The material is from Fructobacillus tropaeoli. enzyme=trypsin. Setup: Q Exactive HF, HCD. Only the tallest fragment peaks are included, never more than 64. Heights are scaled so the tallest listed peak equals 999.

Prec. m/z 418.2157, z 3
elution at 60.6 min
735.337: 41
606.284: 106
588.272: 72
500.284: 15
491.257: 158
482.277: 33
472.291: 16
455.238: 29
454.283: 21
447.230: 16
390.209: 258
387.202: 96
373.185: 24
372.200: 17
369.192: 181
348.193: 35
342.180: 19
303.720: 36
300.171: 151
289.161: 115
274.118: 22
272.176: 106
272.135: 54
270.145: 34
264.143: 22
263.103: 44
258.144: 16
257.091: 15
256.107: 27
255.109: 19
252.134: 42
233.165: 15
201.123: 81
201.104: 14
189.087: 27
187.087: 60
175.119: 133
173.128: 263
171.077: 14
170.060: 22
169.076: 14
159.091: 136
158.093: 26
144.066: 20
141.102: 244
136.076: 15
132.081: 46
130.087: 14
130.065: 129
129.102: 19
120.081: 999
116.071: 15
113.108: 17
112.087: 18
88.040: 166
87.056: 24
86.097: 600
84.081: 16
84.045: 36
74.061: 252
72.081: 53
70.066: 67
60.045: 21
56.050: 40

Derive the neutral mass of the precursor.
Take the m/z, subtract 1.00728, multiply what remains by 3, and you get 1251.625 Da.

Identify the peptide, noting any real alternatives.
LWSLFDTTNR
ID confidence: 99%

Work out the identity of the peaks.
{"imm F": 120.081, "imm L/I": 86.097, "int SL-CO": 173.128, "y3": 390.209, "imm T": 74.061, "b3-H2O": 369.192, "imm D": 88.040, "y4": 491.257, "b2": 300.171, "imm W": 159.091, "y1": 175.119, "y2": 289.161, "y5": 606.284, "a2": 272.176, "b3": 387.202, "int SL": 201.123, "y5-H2O": 588.272, "y2-NH3": 272.135, "int FD": 263.103, "y6-H2O": 735.337, "int SLF": 348.193, "b4-H2O": 482.277, "int WS-H2O": 256.107, "y1-NH3": 158.093, "y3-NH3": 373.185, "imm N": 87.056, "int WS": 274.118, "imm S": 60.045, "imm R-NH3": 112.087, "y3-H2O": 372.200, "a4": 472.291, "b4": 500.284}

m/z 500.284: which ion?
The signal at m/z 500.284 corresponds to b4, namely the first 4 residues (LWSL), charge 1+.

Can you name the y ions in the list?
y1, y2, y3, y4 and y5.